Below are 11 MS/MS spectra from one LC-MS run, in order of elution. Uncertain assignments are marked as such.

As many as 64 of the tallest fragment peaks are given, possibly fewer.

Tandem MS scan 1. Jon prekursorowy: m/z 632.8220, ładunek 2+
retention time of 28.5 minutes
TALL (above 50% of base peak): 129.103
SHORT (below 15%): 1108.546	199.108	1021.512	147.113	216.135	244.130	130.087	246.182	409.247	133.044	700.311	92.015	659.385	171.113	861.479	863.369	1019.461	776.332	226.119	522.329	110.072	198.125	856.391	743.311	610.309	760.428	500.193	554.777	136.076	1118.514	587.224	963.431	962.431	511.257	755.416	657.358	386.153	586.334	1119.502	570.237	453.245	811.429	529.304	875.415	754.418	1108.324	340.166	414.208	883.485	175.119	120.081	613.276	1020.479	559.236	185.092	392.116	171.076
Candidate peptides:
1) [Carbamidomethyl]-VSC[Carbamidomethyl]TTHLYVK	85%
Modifications: carbamidomethylation on the N-terminus and carbamidomethylation on C3; Precursor mass error: +1.0 ppm; Share of listed intensity explained: 74%; Backbone bonds with an ion: 9 of 9; Neutral mass: 1263.629 Da; Residues the ladder does not order: none
Fragment ions:
110.072  imm(H)
129.103  a(1)
130.087  y(1)-NH3
133.044  imm(C(cam))
136.076  imm(Y)
147.113  y(1)
216.135  a(2)
226.119  b(2)-H2O
244.130  b(2)
246.182  y(2)
386.153  b(3)-H2O
409.247  y(3)
453.245  internal TTHL
500.193  internal C[Carbamidomethyl]TTH
511.257  y(8)++
522.329  y(4)
554.777  y(9)++
659.385  y(5)
743.311  b(6)
760.428  y(6)
856.391  b(7)
861.479  y(7)
1019.461  b(8)
1021.512  y(8)
1108.546  y(9)
1118.514  b(9)

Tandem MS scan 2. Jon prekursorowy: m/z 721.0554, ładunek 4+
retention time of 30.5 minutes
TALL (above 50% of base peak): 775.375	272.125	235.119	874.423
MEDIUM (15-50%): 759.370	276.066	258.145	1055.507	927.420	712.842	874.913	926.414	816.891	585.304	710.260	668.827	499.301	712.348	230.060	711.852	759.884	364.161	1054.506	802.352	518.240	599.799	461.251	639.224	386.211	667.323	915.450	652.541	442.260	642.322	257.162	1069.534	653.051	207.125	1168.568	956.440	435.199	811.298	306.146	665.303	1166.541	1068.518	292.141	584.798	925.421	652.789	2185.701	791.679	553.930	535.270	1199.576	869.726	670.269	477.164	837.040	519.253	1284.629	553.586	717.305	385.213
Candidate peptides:
1) C[Carbamidomethyl]DPHEATC[Carbamidomethyl]YDDGKTYH[Carbamidomethyl]VGEQWQK	40%
Neutral mass: 2880.192 Da
Fragment ions:
257.162  y(2)-H2O
258.145  y(2)-NH3
276.066  b(2)
364.161  internal PHE
435.199  internal PHEA
461.251  y(3)
477.164  b(8)-H2O++
639.224  b(5)
710.260  b(6)
759.370  y(12)++
775.375  y(6)
811.298  b(7)
816.891  y(13)++
837.040  y(20)+++
1068.518  y(8)

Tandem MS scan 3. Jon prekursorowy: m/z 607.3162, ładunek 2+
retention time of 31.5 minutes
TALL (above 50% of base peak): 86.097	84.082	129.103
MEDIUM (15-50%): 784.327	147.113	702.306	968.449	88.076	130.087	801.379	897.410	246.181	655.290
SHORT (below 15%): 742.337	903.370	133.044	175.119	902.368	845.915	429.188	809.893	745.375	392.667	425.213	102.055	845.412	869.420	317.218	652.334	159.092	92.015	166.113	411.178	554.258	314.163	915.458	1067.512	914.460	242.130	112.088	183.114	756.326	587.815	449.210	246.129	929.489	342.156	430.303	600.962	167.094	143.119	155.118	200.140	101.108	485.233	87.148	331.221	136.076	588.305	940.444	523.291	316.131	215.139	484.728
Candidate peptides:
1) [Carbamidomethyl]-HFSPEEIAVK	35%
2) H[Carbamidomethyl]FSPEEIAVK	25%
Positional isomers that this scan does not fully resolve.
Neutral mass: 1212.618 Da
Fragment ions under the best match:
84.082  imm(K-NH3)
86.097  imm(L/I)
101.108  imm(K)
102.055  imm(E)
129.103  y(1)-H2O
130.087  y(1)-NH3
147.113  y(1)
167.094  a(1)
246.181  y(2)
314.163  a(2)
317.218  y(3)
342.156  b(2)
392.667  b(6)++
411.178  b(3)-H2O
429.188  b(3)
430.303  y(4)
449.210  b(7)++
484.728  b(8)++
485.233  b(8)++ iso1
655.290  b(5)
784.327  b(6)
869.420  a(7)
897.410  b(7)
968.449  b(8)
1067.512  b(9)

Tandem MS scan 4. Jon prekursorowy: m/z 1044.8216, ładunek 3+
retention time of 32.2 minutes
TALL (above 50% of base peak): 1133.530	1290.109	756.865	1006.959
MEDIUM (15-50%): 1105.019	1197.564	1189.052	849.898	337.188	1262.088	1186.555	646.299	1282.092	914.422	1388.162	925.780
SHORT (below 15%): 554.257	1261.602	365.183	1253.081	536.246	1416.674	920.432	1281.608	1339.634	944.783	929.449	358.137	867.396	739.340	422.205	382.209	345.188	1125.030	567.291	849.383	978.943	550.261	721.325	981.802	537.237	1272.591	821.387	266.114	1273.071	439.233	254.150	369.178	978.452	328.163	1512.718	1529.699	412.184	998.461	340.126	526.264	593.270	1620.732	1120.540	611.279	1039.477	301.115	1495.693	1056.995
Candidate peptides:
1) GDQGPVGQQGPVGQEGEP[Oxidation]GRP[Oxidation]GSP[Oxidation]GLP[Oxidation]GMP[Oxidation]GR	65%
2) GDQGPVGQQGPVGQEGEP[Oxidation]GRP[Oxidation]GSP[Oxidation]GLPGM[Oxidation]P[Oxidation]GR	5%
Positional isomers that this scan does not fully resolve.
Neutral mass: 3131.443 Da
Fragment ions under the best match:
254.150  internal GPV
301.115  b(3)
328.163  y(3)-NH3
340.126  b(4)-H2O
345.188  y(3)
358.137  b(4)
382.209  internal QGPV
526.264  a(6)
536.246  b(6)-H2O
537.237  b(6)-NH3
554.257  b(6)
567.291  internal PVGQQG
593.270  b(7)-H2O
611.279  b(7)
646.299  y(6)
721.325  b(8)-H2O
739.340  b(8)
756.865  y(15)++
821.387  y(16)++
849.383  b(9)-H2O
849.898  y(17)++
867.396  b(9)
914.422  y(18)++
929.449  y(9)
944.783  y(29)+++
978.452  y(19)++
1006.959  y(20)++
1105.019  y(22)++
1120.540  b(12)
1133.530  y(23)++
1186.555  y(12)
1189.052  y(24)-NH3++
1197.564  y(24)++
1253.081  y(25)-NH3++
1290.109  y(26)++
1339.634  y(27)++
1388.162  y(28)++
1416.674  y(29)++
1495.693  y(15)-NH3
1512.718  y(15)
1529.699  y(31)-NH3++
1620.732  b(17)

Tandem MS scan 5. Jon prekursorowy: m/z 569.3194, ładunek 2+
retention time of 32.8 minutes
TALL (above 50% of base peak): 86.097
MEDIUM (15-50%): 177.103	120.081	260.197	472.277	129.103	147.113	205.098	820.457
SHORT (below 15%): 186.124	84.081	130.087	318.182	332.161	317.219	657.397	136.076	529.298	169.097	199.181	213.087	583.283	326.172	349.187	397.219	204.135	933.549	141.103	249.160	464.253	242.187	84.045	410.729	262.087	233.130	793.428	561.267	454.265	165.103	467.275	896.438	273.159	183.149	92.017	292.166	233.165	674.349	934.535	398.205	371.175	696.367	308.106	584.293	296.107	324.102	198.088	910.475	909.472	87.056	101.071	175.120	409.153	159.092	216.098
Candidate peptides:
1) GFIYK[Carbamidomethyl]PDLK	75%
Neutral mass: 1136.624 Da
Fragment ions:
84.081  imm(K-NH3)
86.097  imm(L/I)
120.081  imm(F)
129.103  y(1)-H2O
130.087  y(1)-NH3
136.076  imm(Y)
147.113  y(1)
177.103  a(2)
205.098  b(2)
213.087  internal PD
242.187  y(2)-H2O
260.197  y(2)
318.182  b(3)
326.172  internal PDL
349.187  internal YK[Carbamidomethyl]
398.205  internal K[Carbamidomethyl]PD
410.729  y(6)++
454.265  y(4)-H2O
467.275  y(7)++
472.277  y(4)
561.267  internal YK[Carbamidomethyl]PD
657.397  y(5)
820.457  y(6)
933.549  y(7)

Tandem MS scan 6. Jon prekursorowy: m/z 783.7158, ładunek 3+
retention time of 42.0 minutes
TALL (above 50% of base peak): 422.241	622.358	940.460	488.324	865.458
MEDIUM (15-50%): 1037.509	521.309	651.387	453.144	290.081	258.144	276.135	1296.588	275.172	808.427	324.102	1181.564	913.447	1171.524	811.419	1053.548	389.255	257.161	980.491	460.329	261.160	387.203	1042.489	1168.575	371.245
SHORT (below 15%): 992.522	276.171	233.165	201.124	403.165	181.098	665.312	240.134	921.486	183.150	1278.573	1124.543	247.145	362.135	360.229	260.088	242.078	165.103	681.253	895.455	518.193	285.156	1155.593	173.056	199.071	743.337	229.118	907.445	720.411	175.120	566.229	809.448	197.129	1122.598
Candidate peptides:
1) KFLVYC[Carbamidomethyl]EIDGSGN[Deamidated]GWTVFQK	99%
Modifications: carbamidomethylation on C6 and deamidation on N13; Precursor mass error: +4.6 ppm; Share of listed intensity explained: 78%; Backbone bonds with an ion: 16 of 19; Protein: Fibrinogen gamma chain (FGG, A0A8D1JIK3); Location: 204-223; Neutral mass: 2348.126 Da; Residues the ladder does not order: K1-F2, G14-W15, Q19-K20
Fragment ions:
173.056  internal DG
201.124  internal TV
229.118  internal ID
242.078  internal DGS-H2O
247.145  internal VF
257.161  y(2)-H2O
258.144  y(2)-NH3
260.088  internal DGS
261.160  y(4)++
275.172  y(2)
276.135  internal FQ
276.171  b(2)
290.081  internal C[Carbamidomethyl]E
324.102  internal YC[Carbamidomethyl]
360.229  internal FLV
371.245  b(3)-H2O
387.203  internal WTV
389.255  b(3)
403.165  internal C[Carbamidomethyl]EI
422.241  y(3)
453.144  internal YC[Carbamidomethyl]E
460.329  a(4)
488.324  b(4)
518.193  internal C[Carbamidomethyl]EID
521.309  y(4)
566.229  internal YC[Carbamidomethyl]EI
622.358  y(5)
651.387  b(5)
811.419  b(6)
865.458  y(7)
940.460  b(7)
980.491  y(8)
1037.509  y(9)
1053.548  b(8)
1124.543  y(10)
1168.575  b(9)
1181.564  y(11)
1278.573  y(12)-H2O
1296.588  y(12)

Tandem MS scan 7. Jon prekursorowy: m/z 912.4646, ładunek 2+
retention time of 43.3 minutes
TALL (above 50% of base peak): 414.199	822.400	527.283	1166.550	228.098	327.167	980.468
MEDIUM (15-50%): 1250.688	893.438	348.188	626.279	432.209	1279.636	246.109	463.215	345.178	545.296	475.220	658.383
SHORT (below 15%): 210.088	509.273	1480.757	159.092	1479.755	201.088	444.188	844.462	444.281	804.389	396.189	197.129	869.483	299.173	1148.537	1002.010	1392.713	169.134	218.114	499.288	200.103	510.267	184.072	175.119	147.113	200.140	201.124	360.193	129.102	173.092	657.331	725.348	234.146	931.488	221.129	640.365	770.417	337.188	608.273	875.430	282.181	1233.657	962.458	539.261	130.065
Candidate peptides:
1) [Carbamidomethyl]-STVSLIWSAPVYDGGSK	75%
Neutral mass: 1822.915 Da
Fragment ions:
129.102  y(1)-H2O
147.113  y(1)
159.092  imm(W)
169.134  internal PV-CO
197.129  internal PV
201.124  internal TV
218.114  a(2)
228.098  b(2)-H2O
234.146  y(2)
246.109  b(2)
327.167  b(3)-H2O
345.178  b(3)
348.188  y(4)
360.193  internal PVY
414.199  b(4)-H2O
432.209  b(4)
463.215  y(5)
475.220  internal PVYD
527.283  b(5)-H2O
545.296  b(5)
608.273  y(6)-H2O
626.279  y(6)
640.365  b(6)-H2O
658.383  b(6)
725.348  y(7)
804.389  y(8)-H2O
822.400  y(8)
844.462  b(7)
875.430  y(9)-H2O
893.438  y(9)
931.488  b(8)
962.458  y(10)-H2O
980.468  y(10)
1148.537  y(11)-H2O
1166.550  y(11)
1279.636  y(12)
1392.713  y(13)
1479.755  y(14)
1480.757  y(14) iso1

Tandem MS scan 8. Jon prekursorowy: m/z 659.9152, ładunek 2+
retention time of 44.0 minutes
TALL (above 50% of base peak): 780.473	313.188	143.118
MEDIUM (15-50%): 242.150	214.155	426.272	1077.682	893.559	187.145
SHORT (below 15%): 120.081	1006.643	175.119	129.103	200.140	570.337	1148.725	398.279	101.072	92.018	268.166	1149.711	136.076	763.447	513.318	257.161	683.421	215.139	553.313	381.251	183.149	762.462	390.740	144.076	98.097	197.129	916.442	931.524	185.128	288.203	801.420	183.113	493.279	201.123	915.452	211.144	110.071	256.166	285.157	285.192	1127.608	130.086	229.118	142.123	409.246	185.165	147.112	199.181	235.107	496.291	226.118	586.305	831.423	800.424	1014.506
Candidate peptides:
1) [Carbamidomethyl]-LAALLPLGPGALR	85%
Modifications: carbamidomethylation on the N-terminus; Precursor mass error: +2.0 ppm; Share of listed intensity explained: 82%; Backbone bonds with an ion: 10 of 12; Neutral mass: 1317.816 Da; Residues the ladder does not order: P9-A11
Fragment ions:
143.118  a(1)
175.119  y(1)
183.149  internal LP-CO
185.128  internal AL
211.144  internal LP
214.155  a(2)
226.118  internal PGA
242.150  b(2)
256.166  internal AAL
268.166  internal PLG
285.192  a(3)
288.203  y(2)
313.188  b(3)
381.251  internal LPLG
390.740  y(8)++
398.279  a(4)
426.272  b(4)
493.279  internal PLGPGA
496.291  y(5)-NH3
513.318  y(5)
553.313  y(6)-NH3
570.337  y(6)
683.421  y(7)
763.447  y(8)-NH3
780.473  y(8)
893.559  y(9)
1006.643  y(10)
1077.682  y(11)
1148.725  y(12)

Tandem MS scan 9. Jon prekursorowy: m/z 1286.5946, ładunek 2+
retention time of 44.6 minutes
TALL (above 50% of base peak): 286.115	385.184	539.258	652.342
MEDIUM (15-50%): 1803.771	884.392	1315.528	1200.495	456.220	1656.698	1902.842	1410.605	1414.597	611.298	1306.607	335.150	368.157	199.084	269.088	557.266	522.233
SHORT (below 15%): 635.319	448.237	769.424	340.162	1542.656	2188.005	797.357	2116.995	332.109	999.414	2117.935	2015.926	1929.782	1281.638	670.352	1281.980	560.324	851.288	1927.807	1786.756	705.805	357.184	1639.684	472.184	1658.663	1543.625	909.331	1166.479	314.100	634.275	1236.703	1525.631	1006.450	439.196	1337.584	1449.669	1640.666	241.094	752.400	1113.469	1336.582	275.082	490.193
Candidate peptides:
1) [Carbamidomethyl]-NNVATLVFNQVDSNDSGEYIC[Carbamidomethyl]R	70%
Neutral mass: 2571.175 Da
Fragment ions:
269.088  b(2)-NH3
286.115  b(2)
335.150  y(2)
357.184  a(3)
368.157  b(3)-NH3
385.184  b(3)
439.196  b(4)-NH3
448.237  y(3)
456.220  b(4)
539.258  b(5)-H2O
557.266  b(5)
611.298  y(4)
652.342  b(6)-H2O
670.352  b(6)
752.400  b(7)-NH3
769.424  b(7)
797.357  y(6)
884.392  y(7)
999.414  y(8)
1113.469  y(9)
1200.495  y(10)
1315.528  y(11)
1414.597  y(12)
1525.631  y(13)-NH3
1542.656  y(13)
1639.684  y(14)-NH3
1656.698  y(14)
1786.756  y(15)-NH3
1803.771  y(15)
1902.842  y(16)
2015.926  y(17)
2116.995  y(18)
2188.005  y(19)

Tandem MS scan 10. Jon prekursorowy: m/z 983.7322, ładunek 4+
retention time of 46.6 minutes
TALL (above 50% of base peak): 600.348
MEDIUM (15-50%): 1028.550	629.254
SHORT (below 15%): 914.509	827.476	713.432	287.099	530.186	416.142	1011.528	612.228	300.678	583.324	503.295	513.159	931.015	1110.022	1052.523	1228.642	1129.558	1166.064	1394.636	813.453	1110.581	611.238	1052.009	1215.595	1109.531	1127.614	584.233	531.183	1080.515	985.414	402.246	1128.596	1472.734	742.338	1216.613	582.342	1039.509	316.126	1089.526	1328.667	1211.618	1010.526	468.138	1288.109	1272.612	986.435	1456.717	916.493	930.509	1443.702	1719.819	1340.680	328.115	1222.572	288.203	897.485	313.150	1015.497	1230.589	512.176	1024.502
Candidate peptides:
1) [Carbamidomethyl]-DNENVINEFSSELEKHQLYIDETVNSNIPTNLR	70%
Neutral mass: 3930.900 Da
Fragment ions:
287.099  b(2)
288.203  y(2)
300.678  y(5)++
313.150  internal PTN
316.126  internal NSN
402.246  y(3)
416.142  b(3)
503.295  y(4)
512.176  b(4)-H2O
513.159  b(4)-NH3
530.186  b(4)
582.342  y(5)-H2O
583.324  y(5)-NH3
600.348  y(5)
611.238  b(5)-H2O
612.228  b(5)-NH3
629.254  b(5)
713.432  y(6)
742.338  b(6)
827.476  y(7)
897.485  y(8)-NH3
914.509  y(8)
1011.528  y(9)-NH3
1028.550  y(9)
1127.614  y(10)
1230.589  b(20)++
1288.109  b(21)++
1340.680  y(12)-NH3
1394.636  b(23)-NH3++
1472.734  y(13)

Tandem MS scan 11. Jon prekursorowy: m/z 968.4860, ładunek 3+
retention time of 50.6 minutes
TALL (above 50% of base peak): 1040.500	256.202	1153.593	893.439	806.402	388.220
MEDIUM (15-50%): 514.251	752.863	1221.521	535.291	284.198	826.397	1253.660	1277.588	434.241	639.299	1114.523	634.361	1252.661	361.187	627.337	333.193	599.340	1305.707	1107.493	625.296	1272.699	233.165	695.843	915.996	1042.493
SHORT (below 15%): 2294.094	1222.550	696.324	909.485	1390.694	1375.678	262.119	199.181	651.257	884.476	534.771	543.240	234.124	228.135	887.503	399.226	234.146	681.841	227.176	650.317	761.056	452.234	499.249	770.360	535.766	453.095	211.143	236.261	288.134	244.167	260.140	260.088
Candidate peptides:
1) [Carbamidomethyl]-ILDDIKEDDYLNFVLFSGDVTTWK	60%
Neutral mass: 2902.436 Da
Fragment ions:
228.135  internal LN
234.124  internal NF-CO
256.202  a(2)
260.088  internal SGD
260.140  internal TW-CO
262.119  internal NF
284.198  b(2)
288.134  internal TW
333.193  y(2)
361.187  internal NFV
399.226  b(3)
434.241  y(3)
514.251  b(4)
535.291  y(4)
599.340  a(5)
627.337  b(5)
634.361  y(5)
639.299  b(10)++
695.843  b(11)++
752.863  b(12)++
806.402  y(7)
826.397  b(13)++
884.476  b(7)
893.439  y(8)
1040.500  y(9)
1114.523  b(9)
1153.593  y(10)
1252.661  y(11)
1253.660  y(11) iso1
1277.588  b(10)
1390.694  b(11)

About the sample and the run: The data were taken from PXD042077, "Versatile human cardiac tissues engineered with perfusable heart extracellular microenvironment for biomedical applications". The sample was prepared from Sus scrofa domesticus. Digestion of the proteins employed trypsin. The fragmentation method was HCD, and the measurements were made on Q Exactive HF.